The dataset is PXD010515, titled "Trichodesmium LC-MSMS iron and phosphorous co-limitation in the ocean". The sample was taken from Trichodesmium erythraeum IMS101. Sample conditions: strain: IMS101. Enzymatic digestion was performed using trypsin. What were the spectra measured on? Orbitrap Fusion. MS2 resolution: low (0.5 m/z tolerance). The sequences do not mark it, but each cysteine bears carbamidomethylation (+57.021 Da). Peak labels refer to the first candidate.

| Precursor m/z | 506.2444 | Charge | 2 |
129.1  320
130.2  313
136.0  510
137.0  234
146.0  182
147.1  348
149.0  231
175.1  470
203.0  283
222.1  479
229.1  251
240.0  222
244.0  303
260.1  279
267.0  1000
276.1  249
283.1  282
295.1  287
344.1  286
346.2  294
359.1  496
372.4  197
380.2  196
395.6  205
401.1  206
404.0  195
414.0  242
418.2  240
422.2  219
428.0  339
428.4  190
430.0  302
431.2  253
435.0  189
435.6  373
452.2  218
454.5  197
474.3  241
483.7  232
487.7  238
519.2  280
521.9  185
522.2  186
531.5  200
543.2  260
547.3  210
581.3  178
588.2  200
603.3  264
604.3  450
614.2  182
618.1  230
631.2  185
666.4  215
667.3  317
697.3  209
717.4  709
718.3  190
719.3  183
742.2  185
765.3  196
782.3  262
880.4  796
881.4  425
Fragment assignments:
| m/z | ion |
|---|---|
| 147.1 | y1+ |
| 260.1 | y2+ |
| 474.3 | y4+ |
| 603.3 | y5+ |
| 717.4 | y6+ |
| 880.4 | y7+ |
| 295.1 | b2+ |
| 129.1 | y1-H2O+ |
| 267.0 | a2+ |
| 359.1 | y3+ or y6++ |
| 136.0 | imm. Y |
| 718.3 | y6+ isotope |
| 881.4 | y7+ isotope |
Best match: MYNEDVIK
Confidence: 99%
PTMs: none; Formula: C44H70N10O15S; Monoisotopic mass: 1010.4743 Da; Mass error: -0.0 ppm; Share of listed intensity explained: 32%; Bond coverage: 6 of 7; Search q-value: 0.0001; Organism: Trichodesmium erythraeum; Observed mass: 1010.474 Da; Stretches of unproven order: D5-V6